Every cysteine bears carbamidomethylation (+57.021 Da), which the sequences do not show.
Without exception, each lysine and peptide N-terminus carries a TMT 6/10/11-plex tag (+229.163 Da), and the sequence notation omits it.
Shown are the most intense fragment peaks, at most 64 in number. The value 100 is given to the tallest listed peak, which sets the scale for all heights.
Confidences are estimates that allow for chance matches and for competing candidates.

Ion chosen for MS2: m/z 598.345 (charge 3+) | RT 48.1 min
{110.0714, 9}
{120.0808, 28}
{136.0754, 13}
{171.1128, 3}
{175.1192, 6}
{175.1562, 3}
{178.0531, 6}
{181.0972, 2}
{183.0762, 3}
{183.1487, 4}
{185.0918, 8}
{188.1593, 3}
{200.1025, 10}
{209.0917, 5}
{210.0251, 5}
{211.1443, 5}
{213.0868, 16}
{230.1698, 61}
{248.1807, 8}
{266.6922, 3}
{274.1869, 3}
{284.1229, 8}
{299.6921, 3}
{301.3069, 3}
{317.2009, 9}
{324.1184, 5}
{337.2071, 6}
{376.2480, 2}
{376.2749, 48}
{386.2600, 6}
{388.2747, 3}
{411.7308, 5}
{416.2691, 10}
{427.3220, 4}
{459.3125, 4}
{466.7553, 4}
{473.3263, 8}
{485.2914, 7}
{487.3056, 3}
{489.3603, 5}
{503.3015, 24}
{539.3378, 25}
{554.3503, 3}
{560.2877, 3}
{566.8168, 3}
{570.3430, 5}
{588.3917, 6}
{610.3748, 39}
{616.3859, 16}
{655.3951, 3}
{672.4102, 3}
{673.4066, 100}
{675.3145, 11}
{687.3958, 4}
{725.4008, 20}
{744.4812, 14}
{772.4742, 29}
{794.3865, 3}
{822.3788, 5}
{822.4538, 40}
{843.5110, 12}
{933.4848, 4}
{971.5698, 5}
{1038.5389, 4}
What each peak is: 376.2749 (y1 +K), 539.3378 (y2 +Y), 610.3748 (y3 +A), 725.4008 (y4 +D), 822.4538 (y5 +P), 411.7308 (y5^2), 317.2009 (b1 +S), 416.2691 (b2 +V), 503.3015 (b3 +S), 616.3859 (b4 +L), 673.4066 (b5 +G), 772.4742 (b6 +V), 843.5110 (b7 +A), 971.5698 (b8 +Q), 933.4848 (y6-17), 466.7553 (y6-18^2), 485.2914 (b3-18), 655.3951 (b5-18), 388.2747 (a2), 588.3917 (a4), 744.4812 (a6), 171.1128 (int LG), 185.0918 (int PD-28), 200.1025 (int AQ), 213.0868 (int PD), 284.1229 (int PDA), 136.0754 (Y immonium), 230.1698 (whole tag)
Candidate: SVSLGVAQPDAYK
Confidence in the match: 99%
Modifications: only the fixed ones
Molecular formula: C75[13C]8H135N17[15N]2O24
Explained intensity: 75%
Neutral mass: 1792.013 Da

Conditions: Digestion was done with trypsin.